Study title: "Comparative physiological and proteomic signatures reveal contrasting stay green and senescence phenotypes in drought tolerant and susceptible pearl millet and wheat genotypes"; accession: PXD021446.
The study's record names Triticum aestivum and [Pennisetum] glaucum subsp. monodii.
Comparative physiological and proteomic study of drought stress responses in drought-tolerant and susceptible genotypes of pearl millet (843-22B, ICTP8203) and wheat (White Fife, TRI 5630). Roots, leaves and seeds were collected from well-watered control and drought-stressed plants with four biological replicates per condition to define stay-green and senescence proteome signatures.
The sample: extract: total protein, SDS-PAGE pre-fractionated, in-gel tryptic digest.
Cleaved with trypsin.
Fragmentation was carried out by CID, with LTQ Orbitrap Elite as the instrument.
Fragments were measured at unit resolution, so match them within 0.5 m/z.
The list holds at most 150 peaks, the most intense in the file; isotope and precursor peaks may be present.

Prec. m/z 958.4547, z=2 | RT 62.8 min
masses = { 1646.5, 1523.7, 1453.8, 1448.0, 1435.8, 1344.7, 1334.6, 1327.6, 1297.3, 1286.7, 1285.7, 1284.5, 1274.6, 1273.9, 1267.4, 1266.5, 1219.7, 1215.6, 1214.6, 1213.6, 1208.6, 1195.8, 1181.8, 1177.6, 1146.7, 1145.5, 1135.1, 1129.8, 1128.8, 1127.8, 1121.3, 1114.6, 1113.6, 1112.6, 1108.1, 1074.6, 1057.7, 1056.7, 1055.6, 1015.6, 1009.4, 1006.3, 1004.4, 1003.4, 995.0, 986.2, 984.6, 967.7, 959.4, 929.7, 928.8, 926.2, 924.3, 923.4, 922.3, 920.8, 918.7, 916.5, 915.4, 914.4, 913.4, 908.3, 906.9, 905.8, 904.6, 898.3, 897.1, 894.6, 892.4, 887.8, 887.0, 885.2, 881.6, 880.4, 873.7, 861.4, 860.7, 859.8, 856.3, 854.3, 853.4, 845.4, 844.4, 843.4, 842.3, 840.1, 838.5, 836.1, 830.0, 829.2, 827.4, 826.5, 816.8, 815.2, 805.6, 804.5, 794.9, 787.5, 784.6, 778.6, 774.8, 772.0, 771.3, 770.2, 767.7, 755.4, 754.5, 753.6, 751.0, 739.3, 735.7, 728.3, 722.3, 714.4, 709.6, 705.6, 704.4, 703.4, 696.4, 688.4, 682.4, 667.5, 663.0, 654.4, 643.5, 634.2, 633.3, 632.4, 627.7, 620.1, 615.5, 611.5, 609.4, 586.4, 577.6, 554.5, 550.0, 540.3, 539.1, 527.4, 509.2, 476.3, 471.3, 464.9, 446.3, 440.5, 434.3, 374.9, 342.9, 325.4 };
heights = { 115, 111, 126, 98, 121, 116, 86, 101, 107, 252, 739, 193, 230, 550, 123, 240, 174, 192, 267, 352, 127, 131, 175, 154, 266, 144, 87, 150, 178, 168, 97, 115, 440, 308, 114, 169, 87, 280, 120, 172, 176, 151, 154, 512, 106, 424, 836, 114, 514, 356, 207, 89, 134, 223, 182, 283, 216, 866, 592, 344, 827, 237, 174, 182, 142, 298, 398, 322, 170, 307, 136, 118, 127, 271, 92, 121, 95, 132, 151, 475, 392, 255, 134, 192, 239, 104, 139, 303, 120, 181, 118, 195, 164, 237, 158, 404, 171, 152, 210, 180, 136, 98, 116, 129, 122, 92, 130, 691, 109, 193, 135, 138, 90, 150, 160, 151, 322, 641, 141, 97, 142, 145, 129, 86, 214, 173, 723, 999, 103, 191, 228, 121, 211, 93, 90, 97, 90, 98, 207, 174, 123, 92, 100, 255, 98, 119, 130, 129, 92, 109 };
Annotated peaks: 471.3 = b5 | 632.4 = y7 | 643.5 = b7 | 703.4 = y8 | 704.4 = y8 isotope | 804.5 = y9 | 805.6 = y9 isotope | 842.3 = b9 | 913.4 = b10 | 914.4 = b10 isotope | 984.6 = b11 | 1003.4 = y11 | 1004.4 = y11 isotope | 1074.6 = y12 | 1112.6 = b12 | 1145.5 = y13 | 1213.6 = b13 | 1214.6 = b13 isotope | 1273.9 = y14 | 1284.5 = b14 | 1344.7 = y15 | 1435.8 = b16-NH3 | 1523.7 = b17
Best candidate: AAEAQTAQAAAQTAPAAAESS
How sure: 90%
Molecular formula: C77H126N24O33; Precursor error: +1.5 ppm; Matched intensity: 25%; Bonds covered: 11 of 20